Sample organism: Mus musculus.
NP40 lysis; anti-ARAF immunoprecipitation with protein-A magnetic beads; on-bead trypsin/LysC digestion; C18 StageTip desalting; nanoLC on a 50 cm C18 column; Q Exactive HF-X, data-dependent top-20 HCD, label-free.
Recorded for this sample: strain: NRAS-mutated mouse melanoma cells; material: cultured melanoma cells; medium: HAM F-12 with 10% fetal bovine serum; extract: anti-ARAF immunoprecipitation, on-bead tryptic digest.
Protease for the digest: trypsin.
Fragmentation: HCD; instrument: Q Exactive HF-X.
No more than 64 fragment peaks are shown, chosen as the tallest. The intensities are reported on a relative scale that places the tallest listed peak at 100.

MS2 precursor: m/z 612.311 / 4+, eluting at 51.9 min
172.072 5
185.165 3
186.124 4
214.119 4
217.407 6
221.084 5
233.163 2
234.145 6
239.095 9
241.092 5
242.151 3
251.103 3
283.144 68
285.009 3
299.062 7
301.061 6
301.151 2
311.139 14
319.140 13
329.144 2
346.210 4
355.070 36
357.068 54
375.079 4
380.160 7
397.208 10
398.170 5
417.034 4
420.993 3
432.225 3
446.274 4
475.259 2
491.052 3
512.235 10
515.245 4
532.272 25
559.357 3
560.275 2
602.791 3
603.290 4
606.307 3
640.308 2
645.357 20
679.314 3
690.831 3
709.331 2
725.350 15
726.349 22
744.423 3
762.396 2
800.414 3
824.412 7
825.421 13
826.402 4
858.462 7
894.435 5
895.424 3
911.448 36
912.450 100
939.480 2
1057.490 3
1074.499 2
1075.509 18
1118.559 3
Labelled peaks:
m/z 346.210: y3 +AQK
m/z 532.272: y5 +GE
m/z 645.357: y6 +L
m/z 744.423: y7 +V
m/z 858.462: y8 +N
m/z 172.072: b2 +NG
m/z 319.140: b3 +F
m/z 432.225: b4 +I
m/z 1118.559: b10
m/z 515.245: y5-NH3
Peptide: NGFIQSLKDDPSQSANVLGEAQK [0.90]
Modifications: none
Molecular formula: C104H168N30O38
Bond coverage: 9 of 22
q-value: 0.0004
Protein: Immunoglobulin G-binding protein A (spa, P38507)
Position in protein: 62-84
Precursor neutral mass: 2445.215 Da
Looks chimeric with: FYSVNVDYSK/2 at m/z 611.29, with y2 234.145, b2 311.139, y3 397.208, b3 398.170, y4 512.235, y6 725.350, y7 824.412, y8 911.448